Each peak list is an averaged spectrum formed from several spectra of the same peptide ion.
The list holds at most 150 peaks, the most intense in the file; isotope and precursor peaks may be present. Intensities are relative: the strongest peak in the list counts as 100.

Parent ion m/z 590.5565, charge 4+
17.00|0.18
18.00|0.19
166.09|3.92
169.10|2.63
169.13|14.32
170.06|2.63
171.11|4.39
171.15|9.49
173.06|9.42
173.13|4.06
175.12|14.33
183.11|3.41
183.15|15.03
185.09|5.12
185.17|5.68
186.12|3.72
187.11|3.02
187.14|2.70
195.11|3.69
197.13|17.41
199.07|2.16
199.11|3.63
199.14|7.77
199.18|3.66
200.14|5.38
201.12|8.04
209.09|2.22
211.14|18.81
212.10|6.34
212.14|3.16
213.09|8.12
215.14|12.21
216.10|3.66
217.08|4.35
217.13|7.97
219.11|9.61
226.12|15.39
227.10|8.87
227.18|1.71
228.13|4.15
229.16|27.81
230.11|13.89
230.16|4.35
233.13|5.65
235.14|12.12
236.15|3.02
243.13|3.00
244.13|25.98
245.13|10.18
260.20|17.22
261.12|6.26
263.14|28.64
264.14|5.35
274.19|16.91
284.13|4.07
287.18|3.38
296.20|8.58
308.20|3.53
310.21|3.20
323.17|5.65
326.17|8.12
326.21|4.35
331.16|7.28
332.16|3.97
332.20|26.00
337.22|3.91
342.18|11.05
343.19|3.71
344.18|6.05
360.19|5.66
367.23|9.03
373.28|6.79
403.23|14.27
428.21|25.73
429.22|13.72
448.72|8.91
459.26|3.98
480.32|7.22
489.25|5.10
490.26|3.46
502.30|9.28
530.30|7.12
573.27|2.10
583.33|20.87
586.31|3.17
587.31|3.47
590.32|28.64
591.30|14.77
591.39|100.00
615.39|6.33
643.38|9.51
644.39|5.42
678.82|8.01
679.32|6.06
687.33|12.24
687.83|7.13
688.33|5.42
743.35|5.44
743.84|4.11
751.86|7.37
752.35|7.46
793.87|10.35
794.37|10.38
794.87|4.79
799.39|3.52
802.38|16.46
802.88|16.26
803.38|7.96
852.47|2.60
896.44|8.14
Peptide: YPVVALITEWRDENGNVEVR
Probability correct: 99%
Formula: C105H163N29O33 | Calculated monoisotopic mass: 2358.1968 Da | Intensity explained: 32% | Bonds covered: 12 of 19
Annotation:
- a3, 332.20
- y2, 274.19
- y13²⁺, 802.38
- y13²⁺ isotope, 802.88
- y1, 175.12
- y3, 403.23
- y11²⁺, 687.33
- b3-H2O, 342.18
- y13-NH3²⁺ isotope, 794.37
- y13-NH3²⁺, 793.87
- b6, 643.38
- y4, 502.30
- int. PVVA, 367.23
- int. PVV, 296.20
- int. ITE-H2O, 326.17
- y11-NH3²⁺, 678.82
- y13²⁺ 2nd isotope, 803.38
- y12²⁺ isotope, 752.35
- y12²⁺, 751.86
- int. PVVAL, 480.32
- y11²⁺ isotope, 687.83
- b5, 530.30
- a6, 615.39
- b2, 261.12
- y11-NH3²⁺ isotope, 679.32
- int. ITE, 344.18
- b3, 360.19
- a2, 233.13
- y12-NH3²⁺, 743.35
- y11²⁺ 2nd isotope, 688.33
- b6 isotope, 644.39
- y13-NH3²⁺ 2nd isotope, 794.87
- y12-NH3²⁺ isotope, 743.84
- b4, 459.26
- b3-H2O isotope, 343.19
- prec-NH3⁴⁺, 586.31
- int. TEWR, 573.27

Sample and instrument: Organism of origin: Escherichia coli. For these spectra the fragmentation method was HCD.